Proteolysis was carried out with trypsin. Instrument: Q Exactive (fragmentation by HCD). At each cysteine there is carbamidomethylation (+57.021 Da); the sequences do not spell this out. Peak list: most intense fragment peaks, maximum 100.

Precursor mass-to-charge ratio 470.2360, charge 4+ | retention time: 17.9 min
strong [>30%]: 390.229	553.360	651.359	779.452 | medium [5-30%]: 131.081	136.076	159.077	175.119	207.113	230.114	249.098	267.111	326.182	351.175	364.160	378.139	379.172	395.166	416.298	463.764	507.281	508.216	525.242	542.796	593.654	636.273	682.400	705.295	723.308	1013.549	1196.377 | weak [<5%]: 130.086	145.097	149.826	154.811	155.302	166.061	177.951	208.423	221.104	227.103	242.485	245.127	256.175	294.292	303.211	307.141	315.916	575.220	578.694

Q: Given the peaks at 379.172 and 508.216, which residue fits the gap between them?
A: That is a gap of 129.044, so it matches glutamate (E) (residue mass 129.043).

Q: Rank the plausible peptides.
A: [+42.0106]-AQHEQSAASFPEHIRK
Confidence in the match: 0.99

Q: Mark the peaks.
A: 303.21 [y2] | 416.30 [y3] | 553.36 [y4] | 682.40 [y5] | 779.45 [y6] | 390.23 [y6 2+] | 463.76 [y7 2+] | 1013.55 [y8] | 507.28 [y8 2+] | 542.80 [y9 2+] | 379.17 [b3] | 508.22 [b4] | 636.27 [b5] | 723.31 [b6] | 130.09 [y1-NH3] | 705.30 [b6-H2O] | 351.18 [a3] | 131.08 [internal SA-CO] | 159.08 [internal SA] | 227.10 [internal PE] | 230.11 [internal SAA] | 245.13 [internal FP] | 364.16 [internal PEH] | 395.17 [internal QHE]

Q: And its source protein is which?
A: Thymidine phosphorylase (LOC123743819, A0ABM3F599), residues 56 to 71; it is shared, with other genes numbering 2.

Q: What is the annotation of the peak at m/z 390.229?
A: m/z 390.229 is identified as y6 2+, representing the last 6 residues (PEHIRK), charge 2+.

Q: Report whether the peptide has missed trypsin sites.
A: Yes, 1; the enzyme did not cut after R15.